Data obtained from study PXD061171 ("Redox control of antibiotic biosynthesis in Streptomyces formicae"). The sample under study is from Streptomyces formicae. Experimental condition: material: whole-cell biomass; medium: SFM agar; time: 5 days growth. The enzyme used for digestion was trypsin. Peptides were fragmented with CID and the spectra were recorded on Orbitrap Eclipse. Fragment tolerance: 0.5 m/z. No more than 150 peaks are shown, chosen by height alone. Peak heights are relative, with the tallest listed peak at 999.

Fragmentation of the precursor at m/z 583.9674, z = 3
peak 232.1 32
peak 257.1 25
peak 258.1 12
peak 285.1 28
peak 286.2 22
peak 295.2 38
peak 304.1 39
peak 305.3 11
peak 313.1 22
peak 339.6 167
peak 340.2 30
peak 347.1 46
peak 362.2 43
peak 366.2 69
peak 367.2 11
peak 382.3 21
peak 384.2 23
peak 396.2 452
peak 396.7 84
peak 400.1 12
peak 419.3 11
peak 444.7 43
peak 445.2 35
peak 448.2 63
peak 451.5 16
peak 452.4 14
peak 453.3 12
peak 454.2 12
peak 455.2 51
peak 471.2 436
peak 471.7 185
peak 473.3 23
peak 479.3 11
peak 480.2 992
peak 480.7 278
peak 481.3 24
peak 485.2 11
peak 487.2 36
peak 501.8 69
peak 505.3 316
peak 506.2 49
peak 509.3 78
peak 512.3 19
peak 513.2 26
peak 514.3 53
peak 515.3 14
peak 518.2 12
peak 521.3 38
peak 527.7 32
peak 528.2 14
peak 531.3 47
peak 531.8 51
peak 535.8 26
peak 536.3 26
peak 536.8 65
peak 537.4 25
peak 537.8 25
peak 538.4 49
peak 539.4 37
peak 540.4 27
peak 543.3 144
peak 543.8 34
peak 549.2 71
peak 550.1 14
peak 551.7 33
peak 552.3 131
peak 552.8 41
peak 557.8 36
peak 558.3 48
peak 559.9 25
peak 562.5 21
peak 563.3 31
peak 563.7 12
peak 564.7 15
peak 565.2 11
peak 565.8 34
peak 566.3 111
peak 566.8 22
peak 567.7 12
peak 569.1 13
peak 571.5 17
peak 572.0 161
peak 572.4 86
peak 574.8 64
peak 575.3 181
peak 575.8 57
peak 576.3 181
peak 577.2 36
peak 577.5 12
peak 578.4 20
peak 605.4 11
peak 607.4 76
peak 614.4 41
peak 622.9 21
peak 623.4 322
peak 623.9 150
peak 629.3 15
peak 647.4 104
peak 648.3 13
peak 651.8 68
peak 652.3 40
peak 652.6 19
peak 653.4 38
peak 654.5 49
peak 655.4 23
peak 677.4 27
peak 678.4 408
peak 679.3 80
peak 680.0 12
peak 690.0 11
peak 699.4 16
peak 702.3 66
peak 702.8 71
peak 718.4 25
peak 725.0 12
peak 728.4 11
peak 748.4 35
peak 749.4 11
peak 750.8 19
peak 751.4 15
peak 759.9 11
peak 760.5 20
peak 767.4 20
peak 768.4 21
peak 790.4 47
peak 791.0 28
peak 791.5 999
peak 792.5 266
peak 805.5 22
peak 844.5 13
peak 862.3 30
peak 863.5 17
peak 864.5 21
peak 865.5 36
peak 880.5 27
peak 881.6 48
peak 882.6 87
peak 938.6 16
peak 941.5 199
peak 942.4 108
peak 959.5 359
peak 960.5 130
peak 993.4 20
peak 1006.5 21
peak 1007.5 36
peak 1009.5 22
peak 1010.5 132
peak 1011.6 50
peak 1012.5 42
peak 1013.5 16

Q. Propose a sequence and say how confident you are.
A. {"(+304.21)-AC(+57.02)AALPGGTAAGTDGR": "confident"}

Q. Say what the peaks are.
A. b5^2 at 396.2, y4 at 448.2, y11-17^2 or y11-18^2 at 471.7, y11^2 at 480.2, y5-18 at 487.2, y5 at 505.3, y5 isotope at 506.2, b2 at 536.3, b9-18^2 at 543.3, b9^2 at 552.3, y6-18 at 558.3, y13^2 at 572.4, y6 at 576.3, y6 isotope at 577.2, b3 at 607.4, b11^2 at 623.4, y7 at 647.4, y7 isotope at 648.3, b4 at 678.4, b4 isotope at 679.3, y8 at 748.4, y8 isotope at 749.4, b5 at 791.5, b5 isotope at 792.5, y9 at 805.5, y11-18 at 941.5, y11-18 isotope at 942.4, y11 at 959.5, y11 isotope at 960.5

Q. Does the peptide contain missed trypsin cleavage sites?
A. Zero missed sites.